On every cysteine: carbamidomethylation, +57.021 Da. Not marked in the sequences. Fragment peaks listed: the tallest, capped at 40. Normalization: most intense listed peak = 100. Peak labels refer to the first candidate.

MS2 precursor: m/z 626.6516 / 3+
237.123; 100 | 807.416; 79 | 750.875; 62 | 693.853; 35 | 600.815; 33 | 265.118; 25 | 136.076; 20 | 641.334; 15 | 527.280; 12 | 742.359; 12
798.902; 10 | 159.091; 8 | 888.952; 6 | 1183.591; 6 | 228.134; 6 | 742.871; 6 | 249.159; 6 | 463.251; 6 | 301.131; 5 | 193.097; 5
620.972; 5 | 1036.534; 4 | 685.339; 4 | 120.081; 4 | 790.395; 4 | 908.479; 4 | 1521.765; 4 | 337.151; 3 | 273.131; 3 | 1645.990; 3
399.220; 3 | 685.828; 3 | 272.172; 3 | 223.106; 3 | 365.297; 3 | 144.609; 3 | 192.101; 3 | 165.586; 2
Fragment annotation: 120.081 imm. F; 136.076 imm. Y; 159.091 imm. W; 228.134 int LN; 237.123 a2; 265.118 b2; 272.172 y2; 301.131 int NW; 399.220 y7++; 463.251 y8++; 527.280 y9++; 600.815 y10++; 620.972 parent-NH3+++; 641.334 y6; 685.339 y11-NH3++; 693.853 y11++; 742.359 y12-NH3++; 750.875 y12++; 798.902 y13-NH3++; 807.416 y13++; 888.952 y14++; 1036.534 y9-NH3; 1183.591 y10-NH3
Putative peptide: TYLNWFQQRPGQSPR (prob. 0.99)
Molecular formula: C85H124N26O23 | Mass error: -0.2 ppm | Matched intensity: 90% | Precursor neutral mass: 1876.933 Da

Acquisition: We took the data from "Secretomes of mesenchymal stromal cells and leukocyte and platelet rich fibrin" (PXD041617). Sample: Homo sapiens. Sample details: material: L-PRF conditioned medium; extract: conditioned medium, 3 kDa ultrafiltration. The proteins had been digested by trypsin. Instrument = LTQ Orbitrap Elite; fragmentation = HCD.